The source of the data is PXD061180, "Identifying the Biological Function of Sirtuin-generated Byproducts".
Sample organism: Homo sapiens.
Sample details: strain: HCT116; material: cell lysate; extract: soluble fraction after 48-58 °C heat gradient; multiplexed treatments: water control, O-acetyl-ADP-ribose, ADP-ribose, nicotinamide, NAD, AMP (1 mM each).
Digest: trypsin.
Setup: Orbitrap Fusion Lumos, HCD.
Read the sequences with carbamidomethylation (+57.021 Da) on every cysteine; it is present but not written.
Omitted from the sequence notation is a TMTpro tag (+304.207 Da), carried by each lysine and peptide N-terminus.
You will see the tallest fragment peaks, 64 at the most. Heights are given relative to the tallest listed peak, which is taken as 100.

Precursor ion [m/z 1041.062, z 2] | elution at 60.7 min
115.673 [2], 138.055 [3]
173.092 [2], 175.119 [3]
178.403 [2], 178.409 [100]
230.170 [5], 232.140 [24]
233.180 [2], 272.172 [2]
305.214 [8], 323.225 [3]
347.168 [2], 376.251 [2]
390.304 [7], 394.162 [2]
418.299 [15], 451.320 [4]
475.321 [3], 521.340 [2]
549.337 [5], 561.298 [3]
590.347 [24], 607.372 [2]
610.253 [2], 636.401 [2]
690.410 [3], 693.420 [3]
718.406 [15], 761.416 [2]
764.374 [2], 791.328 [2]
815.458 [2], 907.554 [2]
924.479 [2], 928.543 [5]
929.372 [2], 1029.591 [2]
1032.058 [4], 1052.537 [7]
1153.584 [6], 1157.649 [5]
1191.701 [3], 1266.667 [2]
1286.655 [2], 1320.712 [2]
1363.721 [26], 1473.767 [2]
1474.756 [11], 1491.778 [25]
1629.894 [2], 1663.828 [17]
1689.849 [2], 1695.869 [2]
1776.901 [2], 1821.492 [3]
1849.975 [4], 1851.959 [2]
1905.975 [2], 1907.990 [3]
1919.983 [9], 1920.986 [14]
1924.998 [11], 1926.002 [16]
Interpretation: IGDQPLTGAYTVTLDGR, 99%
Chemical formula: C85[13C]7H150N22[15N]2O30
Monoisotopic mass: 2080.1125 Da
Intensity explained: 51%
Backbone bonds with an ion: 13 of 16
Protein match: Flavin reductase (NADPH) (BLVRB, P30043)
Position in protein: 154-170
Precursor neutral mass: 2080.109 Da
Cleavage: one end was not made by the enzyme
Assignments:
115.673 [2] [?], 138.055 [3] [?]
173.092 [2] [?], 175.119 [3] [y1]
178.403 [2] [?], 178.409 [100] [?]
230.170 [5] [?], 232.140 [24] [y2]
233.180 [2] [?], 272.172 [2] [?]
305.214 [8] [cleaved tag], 323.225 [3] [?]
347.168 [2] [y3], 376.251 [2] [?]
390.304 [7] [a1], 394.162 [2] [?]
418.299 [15] [b1], 451.320 [4] [?]
475.321 [3] [b2], 521.340 [2] [?]
549.337 [5] [?], 561.298 [3] [y5]
590.347 [24] [b3], 607.372 [2] [?]
610.253 [2] [?], 636.401 [2] [?]
690.410 [3] [a4], 693.420 [3] [?]
718.406 [15] [b4], 761.416 [2] [y7]
764.374 [2] [?], 791.328 [2] [?]
815.458 [2] [b5], 907.554 [2] [?]
924.479 [2] [y8], 928.543 [5] [b6]
929.372 [2] [?], 1029.591 [2] [b7]
1032.058 [4] [prec-H2O++], 1052.537 [7] [y10]
1153.584 [6] [y11], 1157.649 [5] [b9]
1191.701 [3] [?], 1266.667 [2] [y12]
1286.655 [2] [?], 1320.712 [2] [b10]
1363.721 [26] [y13], 1473.767 [2] [y14-H2O]
1474.756 [11] [y14-NH3], 1491.778 [25] [y14]
1629.894 [2] [?], 1663.828 [17] [y16]
1689.849 [2] [?], 1695.869 [2] [?]
1776.901 [2] [?], 1821.492 [3] [?]
1849.975 [4] [b15], 1851.959 [2] [?]
1905.975 [2] [?], 1907.990 [3] [?]
1919.983 [9] [?], 1920.986 [14] [?]
1924.998 [11] [?], 1926.002 [16] [?]